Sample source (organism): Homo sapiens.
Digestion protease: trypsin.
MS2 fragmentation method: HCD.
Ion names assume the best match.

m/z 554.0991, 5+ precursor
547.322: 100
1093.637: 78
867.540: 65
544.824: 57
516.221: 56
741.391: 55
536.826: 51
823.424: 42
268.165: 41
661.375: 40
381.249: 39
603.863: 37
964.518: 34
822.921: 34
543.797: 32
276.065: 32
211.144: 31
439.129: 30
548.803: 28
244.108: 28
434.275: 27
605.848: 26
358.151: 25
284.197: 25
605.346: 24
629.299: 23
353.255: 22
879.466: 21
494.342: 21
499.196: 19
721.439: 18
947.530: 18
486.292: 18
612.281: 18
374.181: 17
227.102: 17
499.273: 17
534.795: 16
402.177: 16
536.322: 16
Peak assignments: 486.29 y4 | 867.54 y7 | 434.28 y7^2+ | 1093.64 y9 | 547.32 y9^2+ | 603.86 y10^2+ | 661.38 y11^2+ | 741.39 y12^2+ | 822.92 y13^2+ | 879.47 y14^2+ | 964.52 y16^2+ | 402.18 b4 | 516.22 b5 | 629.30 b6 | 499.20 b5-NH3 | 612.28 b6-NH3 | 374.18 a4 | 211.14 int IP | 227.10 int PE | 244.11 int GW | 268.17 int PIG | 276.07 int C[+57.0215]D | 284.20 int IGL | 358.15 int GWN | 381.25 int IPIG | 439.13 int YC[+57.0215]D | 721.44 int PRKPLE | 823.42 y13^2+ isotope
Candidates:
  SAGWNIPIGLLYC[+57.0215]DLPEPRKPLEK	99%
Modifications: carbamidomethylation on C13
Precursor error: +0.6 ppm
Matched intensity: 75%
Protein match: Serotransferrin (TF, P02787)
Residues: 144-167
Organism: Homo sapiens
Neutral mass: 2765.459 Da
Order taken from the database: S1-W4, P7-I8, G9-L10, P16-E17, P18-K20, P21-K24